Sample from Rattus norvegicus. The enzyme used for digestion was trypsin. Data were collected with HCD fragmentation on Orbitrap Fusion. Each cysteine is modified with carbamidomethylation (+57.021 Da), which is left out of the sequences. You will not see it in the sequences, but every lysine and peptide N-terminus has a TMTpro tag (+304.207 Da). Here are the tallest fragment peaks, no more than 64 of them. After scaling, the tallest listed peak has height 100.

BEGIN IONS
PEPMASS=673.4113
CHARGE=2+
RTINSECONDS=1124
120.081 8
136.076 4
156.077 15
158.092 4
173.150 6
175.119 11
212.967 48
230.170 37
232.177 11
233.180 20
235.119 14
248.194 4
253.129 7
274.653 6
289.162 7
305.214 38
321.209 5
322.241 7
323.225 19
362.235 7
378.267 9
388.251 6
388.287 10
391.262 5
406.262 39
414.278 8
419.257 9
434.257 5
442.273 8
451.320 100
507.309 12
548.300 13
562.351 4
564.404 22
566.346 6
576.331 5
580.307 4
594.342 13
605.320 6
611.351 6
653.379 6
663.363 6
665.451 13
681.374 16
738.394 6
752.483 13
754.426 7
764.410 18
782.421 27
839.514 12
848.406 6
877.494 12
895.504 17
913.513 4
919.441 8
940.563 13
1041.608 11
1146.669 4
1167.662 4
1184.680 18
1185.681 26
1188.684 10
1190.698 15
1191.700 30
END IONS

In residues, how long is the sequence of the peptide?
7 residues.

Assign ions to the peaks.
451.32 (y1+ +K); 564.40 (y2+ +L); 665.45 (y3+ +T); 752.48 (y4+ +S); 839.51 (y5+ +S); 940.56 (y6+ +T); 406.26 (b1+ +T); 507.31 (b2+ +T); 594.34 (b3+ +S); 681.37 (b4+ +S); 782.42 (b5+ +T); 895.50 (b6+ +L); 576.33 (b3-H2O+); 663.36 (b4-H2O+); 764.41 (b5-H2O+); 877.49 (b6-H2O+); 378.27 (a1+); 566.35 (a3+); 653.38 (a4+); 754.43 (a5+); 305.21 (intact tag)

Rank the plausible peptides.
TTSSTLK, probability 0.85; else TTSSTIK, probability 0.10
The sequence fits with Ile and with Leu.

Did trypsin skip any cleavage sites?
No missed cleavages.

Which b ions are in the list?
b1, b2, b3, b4, b5 and b6.

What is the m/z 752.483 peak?
The peak at m/z 752.483 is assigned to y4+, which represents the last 4 residues (STLK), charge 1+.

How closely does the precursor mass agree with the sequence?
m/z calculated: 673.4128. Resulting error: -2.2 ppm.